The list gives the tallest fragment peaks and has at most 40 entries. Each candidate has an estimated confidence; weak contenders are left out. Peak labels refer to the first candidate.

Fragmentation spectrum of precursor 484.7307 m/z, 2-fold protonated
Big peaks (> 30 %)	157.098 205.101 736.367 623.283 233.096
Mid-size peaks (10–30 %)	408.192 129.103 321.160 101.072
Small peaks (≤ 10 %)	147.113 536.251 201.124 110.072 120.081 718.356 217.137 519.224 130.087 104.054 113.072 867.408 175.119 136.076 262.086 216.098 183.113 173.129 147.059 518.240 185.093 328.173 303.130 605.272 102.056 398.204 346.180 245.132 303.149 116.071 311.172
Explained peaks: 147.113 [y1]; 321.160 [y2]; 408.192 [y3]; 536.251 [y4]; 623.283 [y5]; 736.367 [y6]; 867.408 [y7]; 233.096 [b2]; 346.180 [b3]; 129.103 [y1-H2O]; 130.087 [y1-NH3]; 303.149 [y2-H2O]; 518.240 [y4-H2O]; 519.224 [y4-NH3]; 605.272 [y5-H2O]; 718.356 [y6-H2O]; 328.173 [b3-H2O]; 205.101 [a2]; 173.129 [internal-LS-CO]; 183.113 [internal-LS-H2O]; 201.124 [internal-LS]; 216.098 [internal-SQ]; 217.137 [internal-ML-CO]; 245.132 [internal-ML]; 262.086 [internal-SC(+71.04)]; 303.130 [internal-SQS]; 101.072 [Q immonium]; 104.054 [M immonium]
Possible identities:
1. TMLSQSC(+71.04)K	90%
PTMs: propionamide on C7 | Monoisotopic mass: 967.4467 Da | Precursor mass error: +0.2 ppm | Share of listed intensity explained: 75% | Bonds covered: 7 of 7 | Species: Mus musculus | Neutral mass: 967.447 Da | Residues whose order the peaks leave open: none

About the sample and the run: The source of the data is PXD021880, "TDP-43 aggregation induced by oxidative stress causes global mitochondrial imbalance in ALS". Sample origin: Mus musculus. Proteins were cut into peptides with trypsin. Which instrument? Q Exactive HF. Multiply charged fragments may be listed at their singly charged m/z, since the data were charge-deconvoluted.